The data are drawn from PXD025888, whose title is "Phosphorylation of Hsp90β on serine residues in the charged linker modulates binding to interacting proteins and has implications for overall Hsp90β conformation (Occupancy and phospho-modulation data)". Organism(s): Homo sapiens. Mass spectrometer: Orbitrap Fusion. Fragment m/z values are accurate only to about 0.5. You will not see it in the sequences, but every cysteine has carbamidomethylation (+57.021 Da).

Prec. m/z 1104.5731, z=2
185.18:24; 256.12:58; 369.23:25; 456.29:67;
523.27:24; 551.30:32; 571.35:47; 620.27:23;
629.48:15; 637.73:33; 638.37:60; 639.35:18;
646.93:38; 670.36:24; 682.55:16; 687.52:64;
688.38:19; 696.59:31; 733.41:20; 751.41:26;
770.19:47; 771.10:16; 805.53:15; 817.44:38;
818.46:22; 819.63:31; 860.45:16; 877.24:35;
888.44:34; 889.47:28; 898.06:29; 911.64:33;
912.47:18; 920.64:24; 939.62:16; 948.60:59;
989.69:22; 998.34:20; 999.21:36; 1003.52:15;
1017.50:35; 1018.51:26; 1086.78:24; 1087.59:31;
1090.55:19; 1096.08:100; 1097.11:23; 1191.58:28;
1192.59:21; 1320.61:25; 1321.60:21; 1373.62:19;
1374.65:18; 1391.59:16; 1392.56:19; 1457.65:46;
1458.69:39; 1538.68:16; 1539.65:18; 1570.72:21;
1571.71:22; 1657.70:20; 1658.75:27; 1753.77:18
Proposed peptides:
1. LVSNHSLHETSSVFVDSLTK(+8.01) 99%
Theoretical neutral mass: 2207.1314 Da
Mass error: +0.1 ppm
From protein: Filamin-A (FLNA, P21333)
Organism: Homo sapiens
Neutral mass: 2207.132 Da
Stretches of unproven order: L1-N4, T19-K20
Peak annotations: 456.29 y4 | 638.37 b6 | 256.12 y2 | 571.35 y5 | 1457.65 y13 | 1458.69 y13 isotope | 817.44 y7 | 646.93 b12(2+) | 1017.50 b9 | 888.44 b8 | 551.30 b5 | 696.59 b13(2+) | 819.63 b15(2+) | 898.06 y16(2+) | 1191.58 y11 | 751.41 b7 | 1018.51 b9 isotope | 369.23 y3 | 1320.61 y12 | 670.36 y6 | 185.18 a2 | 523.27 a5 | 920.64 b17(2+) | 620.27 b6-H2O | 818.46 y7 isotope | 1571.71 y14 isotope | 1321.60 y12 isotope | 1570.72 y14 | 1192.59 y11 isotope | 1657.70 y15 | 733.41 b7-H2O | 1090.55 y10 | 1373.62 b13-H2O | 1539.65 b14 isotope | 639.35 b6 isotope | 860.45 a8 | 1538.68 b14 | 1391.59 b13 | 1003.52 y9